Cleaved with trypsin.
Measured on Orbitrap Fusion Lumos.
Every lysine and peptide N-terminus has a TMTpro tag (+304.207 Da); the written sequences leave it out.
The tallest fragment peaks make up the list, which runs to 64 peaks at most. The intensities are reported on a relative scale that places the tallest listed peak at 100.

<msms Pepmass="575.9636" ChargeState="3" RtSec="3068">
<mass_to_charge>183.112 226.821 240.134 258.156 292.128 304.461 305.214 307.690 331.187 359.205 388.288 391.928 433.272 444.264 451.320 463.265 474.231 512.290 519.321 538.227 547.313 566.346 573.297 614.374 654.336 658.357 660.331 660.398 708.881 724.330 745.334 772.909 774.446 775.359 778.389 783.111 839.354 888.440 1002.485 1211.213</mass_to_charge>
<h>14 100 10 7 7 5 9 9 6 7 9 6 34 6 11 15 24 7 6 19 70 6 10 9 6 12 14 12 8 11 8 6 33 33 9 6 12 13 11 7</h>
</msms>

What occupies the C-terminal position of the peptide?
Arginine, written R.

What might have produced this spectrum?
- QNLNIDSVSEM(ox)R (confidence 99%)

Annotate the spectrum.
538.227 y4
724.330 y6
839.354 y7
433.272 b1
547.313 b2
660.398 b3
774.446 b4
258.156 y2-64
474.231 y4-64
573.297 y5-64
660.331 y6-64
775.359 y7-64
888.440 y8-64
1002.485 y9-64
519.321 a2
305.214 tag ion

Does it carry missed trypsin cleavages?
Missed sites: 0.

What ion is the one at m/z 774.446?
The peak at m/z 774.446 belongs to b4, i.e. the first 4 residues (QNLN), charge 1+.

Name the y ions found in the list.
y4, y6 and y7.

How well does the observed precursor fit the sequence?
Calculated m/z 575.9635 implies an error of +0.1 ppm.